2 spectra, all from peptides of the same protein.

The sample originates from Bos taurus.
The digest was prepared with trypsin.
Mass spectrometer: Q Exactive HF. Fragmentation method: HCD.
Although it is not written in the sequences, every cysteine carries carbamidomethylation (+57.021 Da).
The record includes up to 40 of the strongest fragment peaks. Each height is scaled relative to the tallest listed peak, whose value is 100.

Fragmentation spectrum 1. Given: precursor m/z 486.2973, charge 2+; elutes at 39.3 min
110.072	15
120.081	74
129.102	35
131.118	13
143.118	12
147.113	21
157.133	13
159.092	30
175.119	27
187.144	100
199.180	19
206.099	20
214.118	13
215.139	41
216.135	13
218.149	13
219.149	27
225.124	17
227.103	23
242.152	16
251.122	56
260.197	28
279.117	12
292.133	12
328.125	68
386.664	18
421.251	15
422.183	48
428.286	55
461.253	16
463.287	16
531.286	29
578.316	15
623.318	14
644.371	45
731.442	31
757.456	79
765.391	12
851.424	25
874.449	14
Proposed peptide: TLLIENLR, 98%
Annotated peaks:
175.119,y1+
187.144,a2+
215.139,b2+
531.286,y4+
644.371,y5+
757.456,y6+

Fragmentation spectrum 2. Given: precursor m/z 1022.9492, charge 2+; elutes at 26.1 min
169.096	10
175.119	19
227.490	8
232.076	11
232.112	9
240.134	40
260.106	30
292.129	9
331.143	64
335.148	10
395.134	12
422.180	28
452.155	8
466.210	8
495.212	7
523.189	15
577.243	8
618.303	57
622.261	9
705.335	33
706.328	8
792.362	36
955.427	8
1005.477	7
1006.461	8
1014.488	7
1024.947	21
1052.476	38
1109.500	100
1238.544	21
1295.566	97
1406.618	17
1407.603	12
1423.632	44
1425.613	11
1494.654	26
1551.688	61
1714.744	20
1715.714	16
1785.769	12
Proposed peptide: VCAYGAQGEGPYSSPVSCR, 99%
Annotated peaks:
175.119,y1+
232.076,internal CA
232.112,a2+
260.106,b2+
292.129,internal AYG
331.143,b3+
335.148,y2+
422.180,y3+
452.155,internal CAYG
618.303,y5+
622.261,b6+
705.335,y6+
792.362,y7+
955.427,y8+
1052.476,y9+
1109.500,y10+
1238.544,y11+
1295.566,y12+
1406.618,y13-NH3+
1423.632,y13+
1494.654,y14+
1551.688,y15+
1714.744,y16+
1785.769,y17+

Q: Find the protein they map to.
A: Integrin beta (ITGB4, E1B864).